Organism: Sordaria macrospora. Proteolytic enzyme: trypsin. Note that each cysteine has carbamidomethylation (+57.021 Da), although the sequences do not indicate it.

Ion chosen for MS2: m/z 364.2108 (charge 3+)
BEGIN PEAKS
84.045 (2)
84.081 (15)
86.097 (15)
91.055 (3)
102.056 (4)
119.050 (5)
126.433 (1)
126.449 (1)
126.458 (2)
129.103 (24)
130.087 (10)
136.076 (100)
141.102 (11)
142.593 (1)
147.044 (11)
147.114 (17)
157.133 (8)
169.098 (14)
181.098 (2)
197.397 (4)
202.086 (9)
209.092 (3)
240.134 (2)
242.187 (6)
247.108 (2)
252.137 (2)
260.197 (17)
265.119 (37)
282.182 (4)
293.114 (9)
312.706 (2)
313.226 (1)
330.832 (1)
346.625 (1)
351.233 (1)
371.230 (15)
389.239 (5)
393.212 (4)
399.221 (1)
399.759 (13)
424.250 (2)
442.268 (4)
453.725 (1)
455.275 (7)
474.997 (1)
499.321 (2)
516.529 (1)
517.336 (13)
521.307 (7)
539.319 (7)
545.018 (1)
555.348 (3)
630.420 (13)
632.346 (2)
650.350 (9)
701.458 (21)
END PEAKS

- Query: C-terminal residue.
  Lysine, symbol K.

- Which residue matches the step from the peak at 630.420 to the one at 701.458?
  The gap is 71.038, which matches alanine (A), residue mass 71.037.

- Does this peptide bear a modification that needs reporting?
  No, nothing to report.

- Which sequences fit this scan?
  YEPAIKEIK
Conf.: very high, 99%

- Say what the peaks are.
  147.11 y1
260.20 y2
389.24 y3
517.34 y4
630.42 y5
701.46 y6
351.23 y6 2+
399.76 y7 2+
293.11 b2
129.10 y1-H2O
130.09 y1-NH3
242.19 y2-H2O
371.23 y3-H2O
499.32 y4-H2O
455.28 y8-H2O 2+
265.12 a2
141.10 int. PA-CO
169.10 int. PA
282.18 int. PAI
313.23 int. AIK
442.27 int. AIKE
539.32 int. PAIKE
84.05 imm. E-H2O
84.08 imm. K-NH3
86.10 imm. L/I
102.06 imm. E
136.08 imm. Y

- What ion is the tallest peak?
  m/z 136.076 is imm. Y: the immonium ion of tyrosine.